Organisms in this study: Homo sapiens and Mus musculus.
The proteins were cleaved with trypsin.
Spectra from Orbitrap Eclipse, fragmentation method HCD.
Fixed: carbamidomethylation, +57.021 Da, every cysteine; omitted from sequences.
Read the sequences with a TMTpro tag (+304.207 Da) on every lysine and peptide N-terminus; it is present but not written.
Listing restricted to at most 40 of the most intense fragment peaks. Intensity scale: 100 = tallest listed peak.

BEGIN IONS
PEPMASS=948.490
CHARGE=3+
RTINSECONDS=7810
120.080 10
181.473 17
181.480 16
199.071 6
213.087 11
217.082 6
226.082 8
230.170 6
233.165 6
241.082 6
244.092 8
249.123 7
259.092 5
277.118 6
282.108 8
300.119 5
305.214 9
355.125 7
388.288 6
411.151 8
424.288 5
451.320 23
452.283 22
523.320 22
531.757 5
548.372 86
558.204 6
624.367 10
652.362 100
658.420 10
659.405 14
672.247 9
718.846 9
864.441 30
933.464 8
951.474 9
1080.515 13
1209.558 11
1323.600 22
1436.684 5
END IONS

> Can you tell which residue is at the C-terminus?
That is lysine (K).

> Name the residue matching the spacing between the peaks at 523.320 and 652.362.
Gap 129.042: glutamate (E), residue mass 129.043.

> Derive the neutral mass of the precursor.
(m/z − 1.00728) × 3 = 2842.448 Da.

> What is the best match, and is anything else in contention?
FAEPDSEENILFEENVQPK
Posterior probability: 0.99

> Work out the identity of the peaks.
ion	m/z
imm F	120.080
internal-SE-H2O	199.071
internal-PD	213.087
internal-SE	217.082
internal-EN-H2O	226.082
internal-EE-H2O	241.082
internal-EN	244.092
internal-FE-CO	249.123
internal-EE	259.092
internal-FE	277.118
internal-PDS-H2O	282.108
internal-PDS	300.119
tag ion	305.214
a1	424.288
y1	451.320
b1	452.283
b2	523.320
y2	548.372
internal-PDSEE	558.204
a3	624.367
b3	652.362
y3-H2O	658.420
y3-NH3	659.405
internal-PDSEEN	672.247
b5	864.441
b6-H2O	933.464
b6	951.474
b7	1080.515
b8	1209.558
b9	1323.600
b10	1436.684

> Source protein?
Son of sevenless homolog 1 (Sos1, Q62245, Mus musculus), residues 577 to 595.

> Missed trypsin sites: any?
There are none.

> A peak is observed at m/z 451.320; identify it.
m/z 451.320 is identified as y1, representing the last residue (K), charge 1+.

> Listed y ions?
y1 and y2.